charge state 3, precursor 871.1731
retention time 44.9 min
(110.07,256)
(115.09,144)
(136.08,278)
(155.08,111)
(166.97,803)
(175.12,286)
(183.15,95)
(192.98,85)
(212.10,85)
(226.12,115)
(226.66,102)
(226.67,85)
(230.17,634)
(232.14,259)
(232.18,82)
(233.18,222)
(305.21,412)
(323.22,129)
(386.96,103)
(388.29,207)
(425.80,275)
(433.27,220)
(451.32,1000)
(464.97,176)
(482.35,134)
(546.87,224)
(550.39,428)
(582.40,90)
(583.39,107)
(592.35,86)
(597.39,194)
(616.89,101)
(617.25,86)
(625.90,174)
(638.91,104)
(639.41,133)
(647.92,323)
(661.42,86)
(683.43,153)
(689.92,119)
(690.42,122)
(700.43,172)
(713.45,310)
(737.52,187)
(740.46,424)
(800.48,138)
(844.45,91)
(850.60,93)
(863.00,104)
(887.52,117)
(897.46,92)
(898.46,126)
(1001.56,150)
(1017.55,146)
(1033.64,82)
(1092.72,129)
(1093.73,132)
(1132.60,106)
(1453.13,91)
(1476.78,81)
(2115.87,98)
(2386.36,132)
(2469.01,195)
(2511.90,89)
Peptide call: [TMTpro]-K[TMTpro]LIETTANMNSSYVK[TMTpro]
Estimated confidence: confident
Next best: none
Modified residues: a TMTpro tag on the N-terminus, a TMTpro tag on K1 and a TMTpro tag on K15
Chemical formula: C97[13C]21H198N22[15N]6O34S
Calculated mass: 2610.4873 Da
Mass error: +3.9 ppm
Explained intensity: 46%
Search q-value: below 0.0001
Protein: Transcriptional regulator ATRX (ATRX, P46100)
Residues: 358-372
Organism: Homo sapiens
Measured neutral mass: 2610.497 Da
Peak labels:
(110.07,256) (unassigned)
(115.09,144) (unassigned)
(136.08,278) (imm. Y)
(155.08,111) (unassigned)
(166.97,803) (unassigned)
(175.12,286) (unassigned)
(183.15,95) (unassigned)
(192.98,85) (unassigned)
(212.10,85) (unassigned)
(226.12,115) (unassigned)
(226.66,102) (unassigned)
(226.67,85) (unassigned)
(230.17,634) (unassigned)
(232.14,259) (unassigned)
(232.18,82) (unassigned)
(233.18,222) (unassigned)
(305.21,412) (cleaved tag)
(323.22,129) (unassigned)
(386.96,103) (unassigned)
(388.29,207) (unassigned)
(425.80,275) (b(2)++)
(433.27,220) (unassigned)
(451.32,1000) (y(1))
(464.97,176) (unassigned)
(482.35,134) (b(3)++)
(546.87,224) (b(4)++)
(550.39,428) (y(2))
(582.40,90) (unassigned)
(583.39,107) (unassigned)
(592.35,86) (unassigned)
(597.39,194) (b(5)++)
(616.89,101) (unassigned)
(617.25,86) (unassigned)
(625.90,174) (unassigned)
(638.91,104) (b(6)-H2O++)
(639.41,133) (b(6)-NH3++)
(647.92,323) (b(6)++)
(661.42,86) (unassigned)
(683.43,153) (b(7)++)
(689.92,119) (unassigned)
(690.42,122) (unassigned)
(700.43,172) (unassigned)
(713.45,310) (y(3))
(737.52,187) (b(1))
(740.46,424) (b(8)++)
(800.48,138) (y(4))
(844.45,91) (unassigned)
(850.60,93) (b(2))
(863.00,104) (b(10)++)
(887.52,117) (y(5))
(897.46,92) (unassigned)
(898.46,126) (unassigned)
(1001.56,150) (y(6))
(1017.55,146) (unassigned)
(1033.64,82) (unassigned)
(1092.72,129) (b(4))
(1093.73,132) (b(4) M+1)
(1132.60,106) (y(7))
(1453.13,91) (unassigned)
(1476.78,81) (unassigned)
(2115.87,98) (unassigned)
(2386.36,132) (unassigned)
(2469.01,195) (unassigned)
(2511.90,89) (unassigned)

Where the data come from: The analysed material came from Homo sapiens. Experimental condition: strain: LNCaP; material: nuclear lysate. The digest was prepared with trypsin. The peptide ions were fragmented by HCD; the mass spectrometer was Orbitrap Exploris 480.